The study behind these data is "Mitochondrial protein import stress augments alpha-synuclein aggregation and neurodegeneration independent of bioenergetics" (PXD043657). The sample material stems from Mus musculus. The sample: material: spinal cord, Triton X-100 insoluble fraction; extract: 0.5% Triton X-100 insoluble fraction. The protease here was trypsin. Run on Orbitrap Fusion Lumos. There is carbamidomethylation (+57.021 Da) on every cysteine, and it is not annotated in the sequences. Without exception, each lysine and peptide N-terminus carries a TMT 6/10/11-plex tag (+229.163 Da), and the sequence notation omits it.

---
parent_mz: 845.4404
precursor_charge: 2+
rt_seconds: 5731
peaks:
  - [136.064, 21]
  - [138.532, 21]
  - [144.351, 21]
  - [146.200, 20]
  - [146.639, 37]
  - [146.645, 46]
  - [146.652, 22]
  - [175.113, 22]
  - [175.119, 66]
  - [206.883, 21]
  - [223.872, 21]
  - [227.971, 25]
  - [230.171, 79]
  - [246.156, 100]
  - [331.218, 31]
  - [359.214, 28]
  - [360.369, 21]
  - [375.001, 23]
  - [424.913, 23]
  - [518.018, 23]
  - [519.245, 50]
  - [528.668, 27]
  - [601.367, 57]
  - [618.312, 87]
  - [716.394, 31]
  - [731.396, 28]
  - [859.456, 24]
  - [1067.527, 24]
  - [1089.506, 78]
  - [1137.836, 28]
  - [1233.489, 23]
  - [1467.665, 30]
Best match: ECVLQDDLLEAR (prob. 0.99)
PTMs: only the fixed ones
Elemental formula: C68[13C]4H121N18[15N]O25S
Monoisotopic mass: 1688.8606 Da
Mass error: +3.3 ppm
Share of listed intensity explained: 57%
Bond coverage: 9 of 11
Protein: Rho GTPase-activating protein 45 (Arhgap45, Q3TBD2)
Residues: 134-145
Protein's organism: Mus musculus
Neutral mass: 1688.866 Da
What each peak is: 175.119 = y1; 230.171 = intact tag; 246.156 = y2; 331.218 = a1; 359.214 = b1; 519.245 = b2; 601.367 = y5; 618.312 = b3; 716.394 = y6; 731.396 = b4; 859.456 = b5; 1089.506 = b7